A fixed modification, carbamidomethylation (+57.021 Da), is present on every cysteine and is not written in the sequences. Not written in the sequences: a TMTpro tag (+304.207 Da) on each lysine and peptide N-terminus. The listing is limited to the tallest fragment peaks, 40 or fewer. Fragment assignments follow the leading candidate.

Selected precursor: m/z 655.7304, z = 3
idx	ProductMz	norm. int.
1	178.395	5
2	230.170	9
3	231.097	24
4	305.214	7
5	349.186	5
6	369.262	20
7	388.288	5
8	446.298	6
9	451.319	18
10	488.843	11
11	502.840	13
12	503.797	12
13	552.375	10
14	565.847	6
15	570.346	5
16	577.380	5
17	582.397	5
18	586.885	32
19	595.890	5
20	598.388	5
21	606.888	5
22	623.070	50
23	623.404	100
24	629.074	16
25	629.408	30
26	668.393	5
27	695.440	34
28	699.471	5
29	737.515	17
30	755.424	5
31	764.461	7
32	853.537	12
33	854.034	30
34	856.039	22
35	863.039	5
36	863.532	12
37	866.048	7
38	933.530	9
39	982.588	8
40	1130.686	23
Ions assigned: 451.319 -> y(1) +K, 598.388 -> y(2) +F, 695.440 -> y(3) +P, 737.515 -> b(1) +K, 369.262 -> b(1)(2+), 446.298 -> b(3)(2+) +PG, 502.840 -> b(4)(2+) +I, 552.375 -> b(5)(2+) +V, 764.461 -> y(4)-98, 863.532 -> y(5)-98, 1130.686 -> y(8)-98, 565.847 -> y(8)-98(2+), 586.885 -> b(6)-98(2+), 623.070 -> prec-98(3+), 305.214 -> cleaved tag, 623.404 -> prec-98(3+) 13C
Rank 1: KPGIVS(ph)PFK
Match confidence: confident, 99%
Molecular formula: C71[13C]21H153N14[15N]6O23P
Theoretical neutral mass: 1964.1682 Da
Precursor mass error: +0.6 ppm
Bonds covered: 7 of 8
Source protein: Cerebral cavernous malformations 2 protein (CCM2, Q9BSQ5)
Order taken from the database: P2-G3

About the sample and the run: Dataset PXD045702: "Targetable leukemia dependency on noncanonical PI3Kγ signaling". The sample was sourced from Homo sapiens. Digestion of the proteins employed trypsin. Acquired on Orbitrap Fusion Lumos with HCD.